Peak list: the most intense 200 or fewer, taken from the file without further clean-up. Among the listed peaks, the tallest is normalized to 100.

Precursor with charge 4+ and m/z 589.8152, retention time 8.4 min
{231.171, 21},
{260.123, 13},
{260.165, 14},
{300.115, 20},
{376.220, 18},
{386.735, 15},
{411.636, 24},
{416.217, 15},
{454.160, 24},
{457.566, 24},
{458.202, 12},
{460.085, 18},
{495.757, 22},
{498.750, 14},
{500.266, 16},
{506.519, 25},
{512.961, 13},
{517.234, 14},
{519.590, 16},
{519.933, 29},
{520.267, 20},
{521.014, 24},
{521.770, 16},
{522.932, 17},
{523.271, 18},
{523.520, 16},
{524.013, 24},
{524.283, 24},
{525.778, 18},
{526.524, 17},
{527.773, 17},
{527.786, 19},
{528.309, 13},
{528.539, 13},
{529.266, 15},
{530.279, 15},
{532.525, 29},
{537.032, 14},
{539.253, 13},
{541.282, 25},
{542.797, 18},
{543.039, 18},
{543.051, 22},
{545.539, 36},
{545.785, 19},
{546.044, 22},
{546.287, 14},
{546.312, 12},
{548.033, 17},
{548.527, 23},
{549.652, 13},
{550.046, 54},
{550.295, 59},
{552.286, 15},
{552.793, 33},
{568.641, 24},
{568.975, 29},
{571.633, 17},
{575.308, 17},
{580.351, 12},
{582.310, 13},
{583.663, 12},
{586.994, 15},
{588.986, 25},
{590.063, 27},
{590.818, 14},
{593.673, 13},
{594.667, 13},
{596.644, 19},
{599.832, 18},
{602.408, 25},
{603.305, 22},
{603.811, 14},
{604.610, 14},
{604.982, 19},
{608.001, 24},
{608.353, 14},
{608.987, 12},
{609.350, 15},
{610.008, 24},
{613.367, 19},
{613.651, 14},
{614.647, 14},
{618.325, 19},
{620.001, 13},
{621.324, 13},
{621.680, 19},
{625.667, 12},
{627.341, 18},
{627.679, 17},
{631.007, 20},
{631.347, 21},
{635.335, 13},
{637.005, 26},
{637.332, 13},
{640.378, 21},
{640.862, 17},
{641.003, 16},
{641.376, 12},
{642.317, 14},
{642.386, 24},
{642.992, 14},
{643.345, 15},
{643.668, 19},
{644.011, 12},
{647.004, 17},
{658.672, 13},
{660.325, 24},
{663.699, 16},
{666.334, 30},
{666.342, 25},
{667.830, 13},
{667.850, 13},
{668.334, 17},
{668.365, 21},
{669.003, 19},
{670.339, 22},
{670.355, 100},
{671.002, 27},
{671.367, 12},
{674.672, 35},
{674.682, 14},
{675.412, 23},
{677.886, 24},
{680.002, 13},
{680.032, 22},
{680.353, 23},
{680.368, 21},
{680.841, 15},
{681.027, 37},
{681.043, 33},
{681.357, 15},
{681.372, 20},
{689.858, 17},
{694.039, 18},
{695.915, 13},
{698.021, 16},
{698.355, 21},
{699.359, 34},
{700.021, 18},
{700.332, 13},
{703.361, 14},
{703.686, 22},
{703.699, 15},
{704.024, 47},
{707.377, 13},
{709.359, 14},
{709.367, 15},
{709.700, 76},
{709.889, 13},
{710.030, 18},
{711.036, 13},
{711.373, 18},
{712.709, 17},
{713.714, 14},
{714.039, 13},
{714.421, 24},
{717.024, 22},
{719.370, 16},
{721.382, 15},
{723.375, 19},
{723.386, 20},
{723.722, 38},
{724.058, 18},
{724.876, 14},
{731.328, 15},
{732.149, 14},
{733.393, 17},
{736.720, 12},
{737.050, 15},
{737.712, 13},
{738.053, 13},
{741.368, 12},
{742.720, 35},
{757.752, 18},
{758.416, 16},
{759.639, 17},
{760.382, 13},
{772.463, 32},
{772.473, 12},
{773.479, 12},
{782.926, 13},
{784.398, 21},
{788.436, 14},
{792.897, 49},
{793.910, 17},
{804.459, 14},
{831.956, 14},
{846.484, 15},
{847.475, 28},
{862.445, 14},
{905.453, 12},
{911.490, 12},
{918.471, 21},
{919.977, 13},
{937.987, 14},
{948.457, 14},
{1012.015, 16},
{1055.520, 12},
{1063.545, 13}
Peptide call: STESEKSAKEKELHPKTQSVL
Confidence in the match: 90%
Mods: none | Error: +1.5 ppm | Explained intensity: 14% | Backbone bonds with an ion: 12 of 20 | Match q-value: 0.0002 | Observed mass: 2355.232 Da | Order not shown by the fragments: S1-T2, E3-E5, K6-S7, L13-H14, K16-Q18, V20-L21
Fragment annotation: b(14)++ (792.897), y(19)+++ 13C (723.722), y(7) (772.463), b(18)+++ (680.353), y(6) (675.412), b(11)++ (603.305), y(19)++++ 13C (543.051), y(2) (231.171), b(14)-NH3++ (784.398), y(11)++ (640.378), y(19)+++ (723.386), b(3)-H2O (300.115), y(19)++++ (542.797), y(19)+++ 13C2 (724.058), b(12)++ 13C (668.334), y(7)++ (386.735), b(19)+++ (709.367), b(7)-H2O (731.328), y(5)-NH3 (530.279), b(11)++ 13C (603.811), y(16)+++ (608.353), b(9) (948.457), y(14)++ (804.459), b(12)++ (667.830), b(19)++ (1063.545), y(13)+++ (512.961), b(10)++ (539.253)

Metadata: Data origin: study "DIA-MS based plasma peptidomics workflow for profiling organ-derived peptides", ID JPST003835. Sampled organism(s): Mus musculus. Sample conditions: material: cerebellum; extract: endogenous peptide extract. Proteolytic digestion was not part of the sample preparation. Spectra were acquired on timsTOF HT.